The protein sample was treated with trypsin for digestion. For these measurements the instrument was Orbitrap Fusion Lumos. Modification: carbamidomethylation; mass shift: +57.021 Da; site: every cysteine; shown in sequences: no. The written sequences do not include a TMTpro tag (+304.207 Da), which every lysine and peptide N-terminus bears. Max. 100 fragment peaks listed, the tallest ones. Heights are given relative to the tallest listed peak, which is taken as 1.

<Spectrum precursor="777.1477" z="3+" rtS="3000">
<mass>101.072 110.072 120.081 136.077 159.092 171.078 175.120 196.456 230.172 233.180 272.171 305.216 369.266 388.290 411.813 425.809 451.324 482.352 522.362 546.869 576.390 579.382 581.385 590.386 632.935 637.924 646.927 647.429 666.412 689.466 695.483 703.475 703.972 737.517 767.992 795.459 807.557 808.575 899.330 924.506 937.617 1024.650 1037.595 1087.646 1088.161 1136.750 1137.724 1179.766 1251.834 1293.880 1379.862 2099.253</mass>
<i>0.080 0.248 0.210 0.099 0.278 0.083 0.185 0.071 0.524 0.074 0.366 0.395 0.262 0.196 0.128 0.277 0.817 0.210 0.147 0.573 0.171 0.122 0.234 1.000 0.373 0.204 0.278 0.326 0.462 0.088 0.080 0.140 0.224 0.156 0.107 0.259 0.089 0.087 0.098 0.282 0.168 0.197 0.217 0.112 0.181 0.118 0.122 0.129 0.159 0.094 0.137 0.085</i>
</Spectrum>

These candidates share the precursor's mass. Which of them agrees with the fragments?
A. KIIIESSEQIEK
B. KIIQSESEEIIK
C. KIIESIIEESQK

C, that is, KIIESIIEESQK. A count of matched b and y ions gives 8 for A, 5 for B and 16 for C.

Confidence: 0.99
Interpreted peaks: imm(Q) at 101.072 | intact tag at 305.216 | b1²⁺ at 369.266 | b2²⁺ at 425.809 | y1 at 451.324 | b3²⁺ at 482.352 | b4²⁺ at 546.869 | y2 at 579.382 | b5-H2O²⁺ at 581.385 | b5²⁺ at 590.386 | b6-H2O²⁺ at 637.924 | b6²⁺ at 646.927 | b6²⁺ 13C at 647.429 | y3 at 666.412 | b7²⁺ at 703.475 | b7²⁺ 13C at 703.972 | b1 at 737.517 | b8²⁺ at 767.992 | y4 at 795.459 | y5 at 924.506 | y6 at 1037.595 | b5 at 1179.766